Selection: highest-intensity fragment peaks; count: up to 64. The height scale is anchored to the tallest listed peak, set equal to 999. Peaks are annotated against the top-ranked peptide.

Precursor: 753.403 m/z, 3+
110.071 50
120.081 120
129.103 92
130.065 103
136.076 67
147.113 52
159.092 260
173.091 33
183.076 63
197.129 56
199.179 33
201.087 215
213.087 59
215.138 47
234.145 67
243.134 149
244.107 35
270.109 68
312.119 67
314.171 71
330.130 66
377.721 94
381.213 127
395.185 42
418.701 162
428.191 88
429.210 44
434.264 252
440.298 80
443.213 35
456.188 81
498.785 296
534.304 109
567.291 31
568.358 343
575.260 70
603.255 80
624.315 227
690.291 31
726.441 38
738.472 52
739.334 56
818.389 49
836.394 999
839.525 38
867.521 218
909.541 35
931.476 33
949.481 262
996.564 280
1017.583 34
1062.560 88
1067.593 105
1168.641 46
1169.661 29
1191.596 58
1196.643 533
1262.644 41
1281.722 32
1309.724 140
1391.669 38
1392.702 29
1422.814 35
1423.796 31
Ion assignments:
y1 147.11
y2 234.15
y3 381.21
y4 567.29
y5 624.32
y6 739.33
y7 836.39
y7²⁺ 418.70
y8 949.48
y9 1062.56
y10 1191.60
y11 1262.64
b3 440.30
b4 568.36
b5²⁺ 377.72
b6 867.52
b6²⁺ 434.26
b7 996.56
b7²⁺ 498.79
b8 1067.59
b8²⁺ 534.30
b9 1196.64
b10 1309.72
b11 1422.81
y1-H2O 129.10
y7-H2O 818.39
y8-H2O 931.48
a6 839.53
a9 1168.64
EA-CO internal 173.09
EA-H2O internal 183.08
EA internal 201.09
PD internal 213.09
LE-CO internal 215.14
LE internal 243.13
GW internal 244.11
PDG internal 270.11
EAE-H2O internal 312.12
LEA internal 314.17
EAE internal 330.13
WLE internal 429.21
LEAE internal 443.21
PDGW internal 456.19
PDGWF internal 603.26
PDGWFS internal 690.29
imm(F) 120.08
imm(W) 159.09
Possible identities:
1. [Carbamidomethyl]-RIIQWLEAEIIPDGWFSK: 60%

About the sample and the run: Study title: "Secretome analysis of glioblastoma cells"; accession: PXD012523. Organism of origin: Homo sapiens. Sample details: strain: LN308 glioblastoma cell line; material: conditioned medium (secretome); medium: serum-free DMEM; extract: ethanol-precipitated proteins, tryptic digest. Digestion protease: trypsin. Measured on Q Exactive (HCD).